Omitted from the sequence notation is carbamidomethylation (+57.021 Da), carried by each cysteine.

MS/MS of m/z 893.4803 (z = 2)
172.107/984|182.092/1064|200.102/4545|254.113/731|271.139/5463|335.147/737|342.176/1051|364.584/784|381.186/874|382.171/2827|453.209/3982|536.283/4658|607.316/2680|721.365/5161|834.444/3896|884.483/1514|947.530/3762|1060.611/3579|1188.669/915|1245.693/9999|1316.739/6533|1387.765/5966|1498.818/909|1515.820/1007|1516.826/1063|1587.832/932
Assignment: QAAQAAGQLLLNAPTYR, 0.99
Molecular formula: C78H128N24O24; Calculated monoisotopic mass: 1784.9533 Da; Matched intensity: 96%; Bonds covered: 12 of 16; From protein: Ubiquitin carboxyl-terminal hydrolase (CHLRE_02g080350v5, A0A2K3E0J5); Residues: 93-109; Species: Chlamydomonas reinhardtii; Precursor neutral mass: 1784.946 Da; Residues whose order the peaks leave open: Q1-A2, P14-R17
Peak identities: 1245.693 (y11) | 1316.739 (y12) | 1387.765 (y13) | 271.139 (b3) | 721.365 (y6) | 536.283 (y4) | 200.102 (b2) | 453.209 (b5-NH3) | 834.444 (y7) | 947.530 (y8) | 1060.611 (y9) | 382.171 (b4-NH3) | 607.316 (y5) | 884.483 (p-H2O(2+)) | 182.092 (b2-H2O) | 1516.826 (y14 13C) | 342.176 (internal-AAQA) | 1515.820 (y14) | 172.107 (a2) | 1188.669 (y10) | 381.186 (b4-H2O) | 254.113 (b3-NH3)

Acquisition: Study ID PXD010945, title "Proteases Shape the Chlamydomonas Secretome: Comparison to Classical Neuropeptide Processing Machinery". Species: Chlamydomonas reinhardtii. Conditions of this sample: material: soluble secretome of mating gametes; extract: SDS-PAGE gel slice, tryptic digest. Proteolytic enzyme: trypsin. Instrument for these spectra: Orbitrap Fusion.